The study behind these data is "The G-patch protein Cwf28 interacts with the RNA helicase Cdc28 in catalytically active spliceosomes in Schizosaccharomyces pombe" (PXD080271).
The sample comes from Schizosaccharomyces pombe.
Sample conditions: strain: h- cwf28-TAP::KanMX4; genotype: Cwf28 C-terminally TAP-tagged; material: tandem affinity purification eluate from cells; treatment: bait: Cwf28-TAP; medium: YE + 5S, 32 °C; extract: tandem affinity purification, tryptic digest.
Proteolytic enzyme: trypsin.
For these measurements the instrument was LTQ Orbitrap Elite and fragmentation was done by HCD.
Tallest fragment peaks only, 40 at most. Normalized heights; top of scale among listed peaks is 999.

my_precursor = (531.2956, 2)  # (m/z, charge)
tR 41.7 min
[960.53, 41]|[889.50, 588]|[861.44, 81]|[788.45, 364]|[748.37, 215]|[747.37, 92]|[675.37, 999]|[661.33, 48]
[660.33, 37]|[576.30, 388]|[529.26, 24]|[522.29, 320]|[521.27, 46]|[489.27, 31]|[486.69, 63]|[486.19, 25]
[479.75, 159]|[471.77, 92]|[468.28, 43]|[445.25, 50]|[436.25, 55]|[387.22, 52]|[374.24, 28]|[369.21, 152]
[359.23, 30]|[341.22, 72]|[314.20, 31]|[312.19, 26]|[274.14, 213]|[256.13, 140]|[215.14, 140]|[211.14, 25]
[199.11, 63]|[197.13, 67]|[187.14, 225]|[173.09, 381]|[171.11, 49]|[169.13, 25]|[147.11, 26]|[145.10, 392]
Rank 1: TATIVSDNLK
Probability: 99%
Alternative assignments: none
Theoretical neutral mass: 1060.5764 Da; Intensity explained: 82%; Bonds covered: 8 of 9; Protein's organism: Schizosaccharomyces pombe; Observed mass: 1060.577 Da; Residues whose order the peaks leave open: N8-L9
Fragment ions: 675.37 is y6 | 889.50 is y8 | 145.10 is a2 | 576.30 is y5 | 173.09 is b2 | 788.45 is y7 | 522.29 is precursor-H2O 2+ | 187.14 is internal-TI-CO | 274.14 is b3 | 369.21 is b4-H2O | 256.13 is b3-H2O | 215.14 is internal-TI | 471.77 is y9-H2O 2+ | 197.13 is internal-TI-H2O | 436.25 is y8-H2O 2+ | 387.22 is b4 | 445.25 is y8 2+ | 468.28 is b5-H2O | 960.53 is y9 | 489.27 is y4 | 314.20 is internal-TIV | 359.23 is a4 | 374.24 is y3 | 147.11 is y1